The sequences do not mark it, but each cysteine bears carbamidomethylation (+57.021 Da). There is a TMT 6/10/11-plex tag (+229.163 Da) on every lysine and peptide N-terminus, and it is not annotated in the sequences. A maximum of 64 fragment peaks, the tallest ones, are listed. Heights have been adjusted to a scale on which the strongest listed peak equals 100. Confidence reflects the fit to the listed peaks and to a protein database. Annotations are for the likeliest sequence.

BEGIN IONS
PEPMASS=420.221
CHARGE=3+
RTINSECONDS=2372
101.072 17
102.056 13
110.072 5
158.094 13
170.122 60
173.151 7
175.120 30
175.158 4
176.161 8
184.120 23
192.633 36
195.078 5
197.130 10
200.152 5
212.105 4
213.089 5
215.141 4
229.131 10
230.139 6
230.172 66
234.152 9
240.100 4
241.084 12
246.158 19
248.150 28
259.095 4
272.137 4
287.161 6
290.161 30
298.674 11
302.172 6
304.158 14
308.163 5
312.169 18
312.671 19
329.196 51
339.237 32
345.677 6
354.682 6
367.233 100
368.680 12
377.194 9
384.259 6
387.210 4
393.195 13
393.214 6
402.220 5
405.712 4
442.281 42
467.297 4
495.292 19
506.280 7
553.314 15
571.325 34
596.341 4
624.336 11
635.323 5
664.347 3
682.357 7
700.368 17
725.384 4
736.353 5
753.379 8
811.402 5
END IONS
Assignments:
175.120: y1
246.158: y2
393.195: y3
506.280: y4
635.323: y5
367.233: b1
184.120: b1++
495.292: b2
248.150: b2++
624.336: b3
312.671: b3++
753.379: b4
377.194: b4++
158.094: y1-NH3
229.131: y2-NH3
329.196: y3-CH4SO
442.281: y4-CH4SO
571.325: y5-CH4SO
700.368: y6-CH4SO
304.158: b3-NH3++
736.353: b4-NH3
368.680: b4-NH3++
339.237: a1
467.297: a2
596.341: a3
725.384: a4
241.084: internal-EE-H2O
259.095: internal-EE
101.072: imm Q
102.056: imm E
110.072: imm H
230.172: tag ion
ID: HQEEIM(ox)AR
Confidence: confident, 99%
Chemical formula: C49[13C]4H88N15[15N]O17S; Intensity explained: 67%; Organism: Desulfitobacterium hafniense; Precursor neutral mass: 1257.641 Da; Residues whose order the peaks leave open: none

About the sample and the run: The sample material stems from Desulfitobacterium hafniense DCB-2. The sample: strain: DCB-2; material: cells; extract: OFF-Gel peptide fraction; fraction: 05. Proteolytic enzyme: trypsin. How were the spectra acquired? On Orbitrap Fusion Lumos, using HCD.